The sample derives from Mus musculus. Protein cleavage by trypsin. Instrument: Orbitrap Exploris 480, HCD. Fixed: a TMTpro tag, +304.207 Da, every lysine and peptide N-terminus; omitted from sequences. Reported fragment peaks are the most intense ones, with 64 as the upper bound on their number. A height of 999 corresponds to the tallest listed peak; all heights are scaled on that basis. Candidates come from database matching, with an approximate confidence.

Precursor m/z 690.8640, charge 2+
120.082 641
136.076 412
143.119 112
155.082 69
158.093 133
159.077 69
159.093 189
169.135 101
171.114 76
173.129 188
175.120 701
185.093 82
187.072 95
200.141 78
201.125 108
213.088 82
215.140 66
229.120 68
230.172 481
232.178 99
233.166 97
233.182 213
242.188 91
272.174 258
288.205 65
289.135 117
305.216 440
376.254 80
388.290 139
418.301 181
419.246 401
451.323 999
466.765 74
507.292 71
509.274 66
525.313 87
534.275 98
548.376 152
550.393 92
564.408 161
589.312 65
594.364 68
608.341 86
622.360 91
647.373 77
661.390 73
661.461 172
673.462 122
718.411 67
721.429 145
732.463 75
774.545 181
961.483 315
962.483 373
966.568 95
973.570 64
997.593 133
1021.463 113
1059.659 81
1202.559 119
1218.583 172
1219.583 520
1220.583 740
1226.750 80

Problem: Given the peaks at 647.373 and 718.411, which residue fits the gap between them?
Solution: The gap is 71.038, which matches alanine (A), residue mass 71.037.

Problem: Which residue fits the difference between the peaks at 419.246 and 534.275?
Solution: The two peaks differ by 115.029; this matches aspartate (D), residue mass 115.027.

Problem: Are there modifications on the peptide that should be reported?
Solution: No, none.

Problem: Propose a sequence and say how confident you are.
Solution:
* DNLAEDIMR	very high

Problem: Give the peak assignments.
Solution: 175.120 -> y1, 419.246 -> y3, 534.275 -> y4, 961.483 -> y8, 647.373 -> b3, 718.411 -> b4, 962.483 -> b6, 158.093 -> y1-NH3, 289.135 -> y2-NH3, 305.216 -> intact tag

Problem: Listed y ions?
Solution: y1, y3, y4 and y8.

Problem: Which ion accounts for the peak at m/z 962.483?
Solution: m/z 962.483: b6, the first 6 residues (DNLAED), charge 1+.

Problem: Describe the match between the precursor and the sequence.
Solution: Since the calculated m/z is 690.8593, the error works out to +6.9 ppm.